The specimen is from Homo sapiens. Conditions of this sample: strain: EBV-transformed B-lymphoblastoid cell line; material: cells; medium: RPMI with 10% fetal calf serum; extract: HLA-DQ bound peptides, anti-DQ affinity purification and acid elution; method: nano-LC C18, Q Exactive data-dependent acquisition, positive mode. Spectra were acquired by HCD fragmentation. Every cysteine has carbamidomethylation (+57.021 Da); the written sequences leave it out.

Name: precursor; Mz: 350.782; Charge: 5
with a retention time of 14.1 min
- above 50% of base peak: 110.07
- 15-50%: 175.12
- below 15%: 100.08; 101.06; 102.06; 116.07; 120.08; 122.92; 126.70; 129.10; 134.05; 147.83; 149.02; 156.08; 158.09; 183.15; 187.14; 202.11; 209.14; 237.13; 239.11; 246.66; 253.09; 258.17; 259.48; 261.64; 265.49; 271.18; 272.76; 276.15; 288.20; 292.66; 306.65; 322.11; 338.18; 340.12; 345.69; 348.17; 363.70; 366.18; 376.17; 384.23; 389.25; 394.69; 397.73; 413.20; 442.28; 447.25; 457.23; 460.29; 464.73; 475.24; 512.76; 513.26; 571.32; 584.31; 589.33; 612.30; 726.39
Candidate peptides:
1) HVTHHPLSDHEATLR	uncertain, 50%
2) HVTHHPISDHEATLR	uncertain, 50%
Ions assigned, assuming the first:
y1+ 175.12
y2+ 288.20
y3+ 389.25
y4+ 460.29
y5+ 589.33
y6+ 726.39
y6++ 363.70
y8++ 464.73
b2+ 237.13
b3+ 338.18
b4+ 475.24
b5+ 612.30
b5++ 306.65
b9++ 512.76
y1-NH3+ 158.09
y2-NH3+ 271.18
y5-H2O+ 571.32
b4-H2O+ 457.23
a2+ 209.14
a4+ 447.25
int TH 239.11
int DH 253.09
int SDH-H2O 322.11
int SDH 340.12
int THH 376.17
int PLSD 413.20
immonium E 102.06
immonium H 110.07
b9++ 13C 513.26